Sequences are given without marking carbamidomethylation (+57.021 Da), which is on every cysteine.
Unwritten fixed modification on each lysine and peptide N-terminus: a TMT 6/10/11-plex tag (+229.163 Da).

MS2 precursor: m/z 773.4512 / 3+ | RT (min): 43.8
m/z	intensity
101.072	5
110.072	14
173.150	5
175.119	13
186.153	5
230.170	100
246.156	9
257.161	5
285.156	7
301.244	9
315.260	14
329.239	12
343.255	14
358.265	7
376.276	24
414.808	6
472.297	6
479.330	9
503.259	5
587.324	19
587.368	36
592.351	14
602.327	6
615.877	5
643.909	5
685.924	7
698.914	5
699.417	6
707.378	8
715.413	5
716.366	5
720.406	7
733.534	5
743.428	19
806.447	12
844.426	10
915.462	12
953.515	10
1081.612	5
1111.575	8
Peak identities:
y(1) 376.276
y(2) 733.534
b(1) 343.255
b(2) 472.297
b(3) 587.324
b(4) 716.366
b(5) 844.426
b(6) 915.462
y(1)-H2O 358.265
y(4)-NH3²⁺ 479.330
a(1) 315.260
immonium Q 101.072
tag ion 230.170
Proposed peptide: IEDEQALGMQLQKK - 99%
Formula: C93[13C]12H179N22[15N]3O30S; Calculated monoisotopic mass: 2317.3284 Da; Precursor error: +1.5 ppm; Backbone bonds with an ion: 8 of 13; Measured neutral mass: 2317.332 Da; Order not shown by the fragments: L7-Q12

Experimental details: The analysed material came from Mus musculus. Recorded for this sample: strain: C57BL/6 background; material: tibialis anterior muscle; health: mixed: healthy and Duchenne muscular dystrophy models; multiplexed genotypes: wild type, mdx, mdx52 (3 mice each); fraction: IEF fraction 42. For digestion, trypsin was used. Fragment spectra were generated by HCD and measured on Q Exactive.